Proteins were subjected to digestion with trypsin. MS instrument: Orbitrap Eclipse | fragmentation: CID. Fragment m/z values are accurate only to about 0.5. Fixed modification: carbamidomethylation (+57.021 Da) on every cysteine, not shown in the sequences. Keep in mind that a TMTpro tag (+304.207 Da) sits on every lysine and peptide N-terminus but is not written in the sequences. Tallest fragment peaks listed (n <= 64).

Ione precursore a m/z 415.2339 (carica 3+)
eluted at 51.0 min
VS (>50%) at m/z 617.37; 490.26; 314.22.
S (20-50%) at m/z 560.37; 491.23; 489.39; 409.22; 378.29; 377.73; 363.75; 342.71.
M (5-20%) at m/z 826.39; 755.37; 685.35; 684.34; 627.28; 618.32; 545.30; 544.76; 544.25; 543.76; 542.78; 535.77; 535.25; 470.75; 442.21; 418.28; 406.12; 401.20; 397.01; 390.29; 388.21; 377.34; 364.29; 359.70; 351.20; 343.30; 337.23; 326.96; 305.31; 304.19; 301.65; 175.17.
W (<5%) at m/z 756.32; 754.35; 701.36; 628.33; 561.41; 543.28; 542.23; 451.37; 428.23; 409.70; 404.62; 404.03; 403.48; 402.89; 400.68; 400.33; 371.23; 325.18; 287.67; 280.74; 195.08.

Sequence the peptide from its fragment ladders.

The precursor ion (m/z 415.2339, charge 3+) has a neutral mass of 1242.680 Da.

y-ion ladder, read starting at the C-terminus, from H2O plus a proton (19.018):
y1 175.17: +156.15 = R
y2 304.19: +129.02 = E
y3 490.26: +186.07 = W
y4 627.28: +137.02 = H
y5 684.34: +57.06 = G
y6 755.37: +71.03 = A
y7 826.39: +71.02 = A
Last y -> MH+ (whole peptide): 417.30 = L/I with the terminal +304.21

b ions: N-terminus first, starting mass one proton (1.007):
b1 418.28: +417.27 = L/I with the terminal +304.21
b2 489.39: +71.11 = A
b3 560.37: +70.98 = A
b4 617.37: +57.00 = G

The sequence assigned to this spectrum is LAAGHWER, and its computed mass is 1242.679 Da. The masses do not tell L from I, so that choice is not read from the ladders.

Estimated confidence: confident
Peak labels:
| m/z | ion |
|---|---|
| 175.17 | y1 |
| 304.19 | y2 |
| 314.22 | y4^2+ |
| 342.71 | y5^2+ |
| 377.73 | b5^2+ |
| 390.29 | a1 |
| 409.22 | precursor-18^3+ |
| 418.28 | b1 |
| 470.75 | b6^2+ |
| 489.39 | b2 |
| 490.26 | y3 |
| 491.23 | y3 isotope |
| 535.25 | b7^2+ |
| 560.37 | b3 |
| 561.41 | b3 isotope |
| 617.37 | b4 |
| 618.32 | b4 isotope |
| 627.28 | y4 |
| 628.33 | y4 isotope |
| 684.34 | y5 |
| 685.35 | y5 isotope |
| 755.37 | y6 |
| 756.32 | y6 isotope |
| 826.39 | y7 |